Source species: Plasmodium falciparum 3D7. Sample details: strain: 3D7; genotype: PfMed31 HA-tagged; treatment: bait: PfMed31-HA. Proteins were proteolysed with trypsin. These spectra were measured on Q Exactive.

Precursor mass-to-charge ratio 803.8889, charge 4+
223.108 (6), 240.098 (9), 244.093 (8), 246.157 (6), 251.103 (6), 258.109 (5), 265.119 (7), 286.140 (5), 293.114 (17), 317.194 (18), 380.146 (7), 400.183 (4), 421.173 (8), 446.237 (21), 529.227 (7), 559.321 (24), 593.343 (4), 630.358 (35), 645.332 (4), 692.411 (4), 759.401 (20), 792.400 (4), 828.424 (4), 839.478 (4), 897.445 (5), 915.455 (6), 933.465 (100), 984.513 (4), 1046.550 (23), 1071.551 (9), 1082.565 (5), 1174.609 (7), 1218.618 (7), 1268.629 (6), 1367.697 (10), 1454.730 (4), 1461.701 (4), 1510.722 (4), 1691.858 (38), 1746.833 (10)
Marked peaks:
  246.157 y2 +AR
  317.194 y3 +A
  446.237 y4 +E
  559.321 y5 +L
  630.358 y6 +A
  759.401 y7 +E
  933.465 y9 +SS
  1046.550 y10 +I
  1174.609 y11 +Q
  286.140 b3 +ADV
  400.183 b4 +N
  529.227 b5 +E
  1268.629 b12
  1367.697 b13 +V
  1454.730 b14 +S
  1746.833 b16 +YE
  828.424 y8-H2O
  915.455 y9-H2O
  1510.722 b28-H2O++
  223.108 int SY-CO
  240.098 int EQ-H2O
  244.093 int NE
  251.103 int SY
  258.109 int EQ
  265.119 int YE-CO
  293.114 int YE
  380.146 int SYE
  421.173 int YEQ
Proposed peptide: ADVNEFSGVVHLVSYEYEQISSEALEAAR, 99%
Matched intensity: 81% | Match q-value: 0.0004 | Protein match: 60S ribosomal protein L10, putative (PF3D7_1414300, Q8ILV2) | Order not shown by the fragments: A1-V3, F6-L12, Y15-E16, Y17-E18, A28-R29